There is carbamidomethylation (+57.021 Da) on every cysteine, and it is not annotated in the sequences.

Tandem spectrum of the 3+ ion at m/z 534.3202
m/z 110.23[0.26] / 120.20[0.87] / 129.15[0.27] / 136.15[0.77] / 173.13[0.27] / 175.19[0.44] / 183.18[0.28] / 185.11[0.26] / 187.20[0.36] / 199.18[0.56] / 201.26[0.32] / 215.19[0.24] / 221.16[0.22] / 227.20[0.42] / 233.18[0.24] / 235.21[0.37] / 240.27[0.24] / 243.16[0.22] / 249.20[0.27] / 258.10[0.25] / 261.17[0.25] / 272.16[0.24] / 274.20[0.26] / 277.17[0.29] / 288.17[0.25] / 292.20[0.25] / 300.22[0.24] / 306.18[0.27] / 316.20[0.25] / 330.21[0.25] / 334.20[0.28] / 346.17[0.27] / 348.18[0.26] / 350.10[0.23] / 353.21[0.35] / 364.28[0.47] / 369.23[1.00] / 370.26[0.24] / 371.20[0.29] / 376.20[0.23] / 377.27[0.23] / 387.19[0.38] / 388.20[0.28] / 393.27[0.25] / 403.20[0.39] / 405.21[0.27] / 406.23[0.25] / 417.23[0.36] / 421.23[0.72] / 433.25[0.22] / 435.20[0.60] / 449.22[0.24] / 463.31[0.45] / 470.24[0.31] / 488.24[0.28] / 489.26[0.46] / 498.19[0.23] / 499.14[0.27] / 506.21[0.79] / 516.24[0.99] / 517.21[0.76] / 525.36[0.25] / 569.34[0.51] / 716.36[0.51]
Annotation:
| m/z | ion |
|---|---|
| 175.19 | y1+ +R |
| 272.16 | y2+ +P |
| 369.23 | y3+ +P |
| 569.34 | y5+ +SI |
| 716.36 | y6+ +F |
| 227.20 | b2+ +II |
| 387.19 | b7++ |
| 199.18 | a2+ |
| 120.20 | Imm-F |
| 370.26 | y3+ iso1 |
Peptide: IIFTVTPIFSIPPR
Assignment confidence: firm
Alternative assignments: nothing close
Molecular formula: C79H125N17O18
Bonds covered: 7 of 13
Order not shown by the fragments: F3-P7, S10-I11

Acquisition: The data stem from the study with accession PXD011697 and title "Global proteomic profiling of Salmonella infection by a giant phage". The biological material was derived from Salmonella phage SPN3US. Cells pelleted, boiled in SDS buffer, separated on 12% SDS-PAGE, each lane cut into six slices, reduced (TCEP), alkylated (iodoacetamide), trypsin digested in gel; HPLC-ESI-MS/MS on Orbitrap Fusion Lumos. Recorded for this sample: material: cells; medium: M9CA medium with glucose. Digestion enzyme: trypsin. The experiment used Orbitrap Fusion Lumos as its mass spectrometer. Low-resolution MS/MS; allow 0.5 m/z on fragment masses.